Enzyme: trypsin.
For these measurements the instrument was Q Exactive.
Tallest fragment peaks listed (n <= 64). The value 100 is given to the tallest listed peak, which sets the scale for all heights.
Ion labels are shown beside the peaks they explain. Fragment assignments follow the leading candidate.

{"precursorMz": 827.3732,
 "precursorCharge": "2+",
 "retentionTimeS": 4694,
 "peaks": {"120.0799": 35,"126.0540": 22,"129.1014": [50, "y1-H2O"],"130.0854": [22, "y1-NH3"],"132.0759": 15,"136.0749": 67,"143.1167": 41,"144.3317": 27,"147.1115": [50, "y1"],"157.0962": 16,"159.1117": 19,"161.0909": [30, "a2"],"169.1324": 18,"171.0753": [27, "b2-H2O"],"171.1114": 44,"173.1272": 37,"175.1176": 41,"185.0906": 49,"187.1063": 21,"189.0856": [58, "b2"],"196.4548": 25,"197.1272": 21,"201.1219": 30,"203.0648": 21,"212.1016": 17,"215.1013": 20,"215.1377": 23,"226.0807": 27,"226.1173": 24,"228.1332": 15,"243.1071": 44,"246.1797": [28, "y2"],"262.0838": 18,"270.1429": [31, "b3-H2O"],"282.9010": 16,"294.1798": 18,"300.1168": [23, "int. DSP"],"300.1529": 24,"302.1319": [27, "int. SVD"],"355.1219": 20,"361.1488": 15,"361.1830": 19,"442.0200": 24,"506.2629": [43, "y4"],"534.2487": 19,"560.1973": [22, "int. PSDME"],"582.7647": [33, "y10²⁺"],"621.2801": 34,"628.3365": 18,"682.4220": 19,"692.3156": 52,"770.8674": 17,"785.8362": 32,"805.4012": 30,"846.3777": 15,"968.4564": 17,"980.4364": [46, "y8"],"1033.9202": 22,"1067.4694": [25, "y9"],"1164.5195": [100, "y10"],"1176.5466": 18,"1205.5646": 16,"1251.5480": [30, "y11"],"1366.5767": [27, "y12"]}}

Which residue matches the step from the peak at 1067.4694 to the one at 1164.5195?
A residue mass of 97.0528, that of proline (P), matches the observed gap of 97.0501.

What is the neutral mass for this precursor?
(m/z − 1.00728) × 2 = 1652.732 Da.

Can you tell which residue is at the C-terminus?
Lysine (K).

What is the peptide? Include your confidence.
TSVDSPSDMEVMEVK
Probability: 99%

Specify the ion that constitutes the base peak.
mz=1164.5195; ion=y10; description=the last 10 residues (PSDMEVMEVK), charge 1+

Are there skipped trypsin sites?
No.